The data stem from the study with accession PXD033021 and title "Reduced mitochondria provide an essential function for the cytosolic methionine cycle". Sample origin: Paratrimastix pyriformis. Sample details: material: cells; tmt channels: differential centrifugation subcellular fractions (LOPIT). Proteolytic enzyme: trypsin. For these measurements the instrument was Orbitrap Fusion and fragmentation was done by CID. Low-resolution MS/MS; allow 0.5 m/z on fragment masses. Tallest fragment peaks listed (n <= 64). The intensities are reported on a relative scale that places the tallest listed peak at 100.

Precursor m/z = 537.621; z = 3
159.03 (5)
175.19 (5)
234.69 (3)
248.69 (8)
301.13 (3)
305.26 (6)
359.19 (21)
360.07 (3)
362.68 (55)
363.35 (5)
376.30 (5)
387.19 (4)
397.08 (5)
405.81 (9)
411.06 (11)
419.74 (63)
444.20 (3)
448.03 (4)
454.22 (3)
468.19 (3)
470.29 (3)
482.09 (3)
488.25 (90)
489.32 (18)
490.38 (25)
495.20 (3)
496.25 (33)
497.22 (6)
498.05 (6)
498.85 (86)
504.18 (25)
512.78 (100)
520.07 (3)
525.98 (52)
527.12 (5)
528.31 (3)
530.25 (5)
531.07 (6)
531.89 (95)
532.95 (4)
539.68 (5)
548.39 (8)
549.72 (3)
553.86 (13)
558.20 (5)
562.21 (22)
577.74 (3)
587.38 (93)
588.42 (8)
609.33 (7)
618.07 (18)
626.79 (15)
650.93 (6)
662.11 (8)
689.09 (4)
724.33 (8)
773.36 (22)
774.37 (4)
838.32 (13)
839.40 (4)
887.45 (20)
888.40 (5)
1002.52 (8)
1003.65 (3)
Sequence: [TMT6plex]-EHLDNWVEALR
Match confidence: 0.99
Mods: a TMT 6/10/11-plex tag on the N-terminus | Monoisotopic mass: 1609.8415 Da | Share of listed intensity explained: 72% | Bond coverage: 7 of 10 | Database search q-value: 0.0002 | Protein: DNA-directed RNA polymerase (PAPYR_13496, A0ABQ8U6H2) | Organism: Paratrimastix pyriformis | Observed mass: 1609.841 Da | Residues the ladder does not order: E1-H2, E8-L10
Fragment matches: y1 +R (175.19); y4 +EAL (488.25); y5 +V (587.38); y6 +W (773.36); y6(2+) (387.19); y7 +N (887.45); y7(2+) (444.20); y8 +D (1002.52); y9(2+) +L (558.20); b2 +[TMT6plex]-EH (496.25); b2(2+) (248.69); b3 +L (609.33); b3(2+) (305.26); b4 +D (724.33); b4(2+) (362.68); b5 +N (838.32); b5(2+) (419.74); b6(2+) +W (512.78); b7(2+) +V (562.21); y4-H2O (470.29); a2 (468.19); y3 or b1 (359.19); b5-H2O(2+) or b5-NH3(2+) (411.06); b6-NH3(2+) or b6-H2O(2+) (504.18); y10(2+) or b8(2+) (626.79); p-H2O(3+) (531.89); Imm-W (159.03); y4 isotope (489.32); b2 isotope (497.22); y5 isotope (588.42); y6 isotope (774.37); b5 isotope (839.40); y7 isotope (888.40); y8 isotope (1003.65)